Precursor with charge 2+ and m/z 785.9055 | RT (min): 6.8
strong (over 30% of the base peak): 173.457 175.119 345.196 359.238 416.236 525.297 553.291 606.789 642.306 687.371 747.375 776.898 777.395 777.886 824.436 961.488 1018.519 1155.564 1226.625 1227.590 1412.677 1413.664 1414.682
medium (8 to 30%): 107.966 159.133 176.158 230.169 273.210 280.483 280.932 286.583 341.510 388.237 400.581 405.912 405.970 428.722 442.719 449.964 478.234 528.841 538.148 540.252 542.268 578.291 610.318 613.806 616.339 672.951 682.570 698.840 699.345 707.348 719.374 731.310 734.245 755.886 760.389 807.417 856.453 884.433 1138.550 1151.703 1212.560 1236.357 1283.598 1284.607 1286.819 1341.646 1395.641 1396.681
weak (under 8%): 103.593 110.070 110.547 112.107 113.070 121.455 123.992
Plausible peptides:
  [+229.1629]-DAHGHHAQEALR	99%
Molecular formula: C63[13C]4H104N23[15N]O20
Share of listed intensity explained: 65%
Bond coverage: 11 of 11
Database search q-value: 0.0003
Neutral mass: 1569.796 Da
Peak annotations:
| m/z | ion |
|---|---|
| 175.119 | y1 |
| 359.238 | y3 |
| 616.339 | y5 |
| 687.371 | y6 |
| 824.436 | y7 |
| 961.488 | y8 |
| 1018.519 | y9 |
| 1155.564 | y10 |
| 578.291 | y10++ |
| 1226.625 | y11 |
| 613.806 | y11++ |
| 345.196 | b1 |
| 416.236 | b2 |
| 553.291 | b3 |
| 610.318 | b4 |
| 747.375 | b5 |
| 884.433 | b6 |
| 442.719 | b6++ |
| 478.234 | b7++ |
| 542.268 | b8++ |
| 1212.560 | b9 |
| 606.789 | b9++ |
| 1283.598 | b10 |
| 642.306 | b10++ |
| 1396.681 | b11 |
| 698.840 | b11++ |
| 807.417 | y7-NH3 |
| 1138.550 | y10-NH3 |
| 388.237 | a2 |
| 525.297 | a3 |
| 719.374 | a5 |
| 776.898 | p-H2O++ |
| 777.395 | p-NH3++ |
| 110.070 | H immonium |
| 230.169 | cleaved tag |
| 699.345 | b11++ 13C |
| 1284.607 | b10 13C |

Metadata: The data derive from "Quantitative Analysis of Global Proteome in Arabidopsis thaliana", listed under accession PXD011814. The sample is from Arabidopsis thaliana. Experimental condition: material: seedling. Enzymatic digestion was performed using trypsin. The instrument in this experiment was Q Exactive; ions were fragmented by HCD.